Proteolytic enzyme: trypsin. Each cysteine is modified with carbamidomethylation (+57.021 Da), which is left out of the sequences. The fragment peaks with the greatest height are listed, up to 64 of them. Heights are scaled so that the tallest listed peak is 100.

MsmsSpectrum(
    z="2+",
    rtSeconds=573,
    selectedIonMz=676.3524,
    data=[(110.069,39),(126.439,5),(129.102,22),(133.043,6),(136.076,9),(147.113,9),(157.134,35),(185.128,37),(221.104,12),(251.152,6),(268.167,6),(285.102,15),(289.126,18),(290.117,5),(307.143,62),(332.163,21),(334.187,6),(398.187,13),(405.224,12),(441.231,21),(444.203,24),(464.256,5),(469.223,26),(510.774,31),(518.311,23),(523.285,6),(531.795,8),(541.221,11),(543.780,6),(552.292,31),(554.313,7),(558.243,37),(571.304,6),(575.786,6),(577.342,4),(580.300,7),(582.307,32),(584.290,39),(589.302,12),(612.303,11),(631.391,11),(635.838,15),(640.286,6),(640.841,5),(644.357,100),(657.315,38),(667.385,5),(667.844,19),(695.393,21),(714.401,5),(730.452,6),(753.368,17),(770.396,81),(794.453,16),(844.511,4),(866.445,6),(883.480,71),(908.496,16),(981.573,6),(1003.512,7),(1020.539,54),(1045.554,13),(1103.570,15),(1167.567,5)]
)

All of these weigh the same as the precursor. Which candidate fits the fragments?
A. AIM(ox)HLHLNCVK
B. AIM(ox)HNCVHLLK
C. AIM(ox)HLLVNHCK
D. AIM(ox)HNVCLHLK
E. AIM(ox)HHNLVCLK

Candidate C, AIM(ox)HLLVNHCK. How many b and y ions match? 12 for A, 10 for B, 21 for C, 10 for D and 10 for E.

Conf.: 99%
Labelled peaks: 110.069: imm H, 129.102: y1-H2O, 133.043: imm C(cam), 147.113: y1, 157.134: a2, 185.128: b2, 251.152: internal HL, 268.167: b3-CH4SO, 285.102: internal M(ox)H, 290.117: y2-NH3, 307.143: y2, 332.163: b3, 398.187: internal IM(ox)H, 405.224: b4-CH4SO, 444.203: y3, 469.223: b4, 510.774: y8²⁺, 518.311: b5-CH4SO, 523.285: b9²⁺, 541.221: y4-NH3, 552.292: y9-CH4SO²⁺, 554.313: a5, 558.243: y4, 575.786: y9-NH3²⁺, 582.307: b5, 584.290: y9²⁺, 631.391: b6-CH4SO, 640.286: y5-NH3, 640.841: y10²⁺, 644.357: prec-CH4SO²⁺, 657.315: y5, 667.844: prec-NH3²⁺, 695.393: b6, 753.368: y6-NH3, 770.396: y6, 794.453: b7, 866.445: y7-NH3, 883.480: y7, 908.496: b8, 1003.512: y8-NH3, 1020.539: y8, 1045.554: b9, 1103.570: y9-CH4SO, 1167.567: y9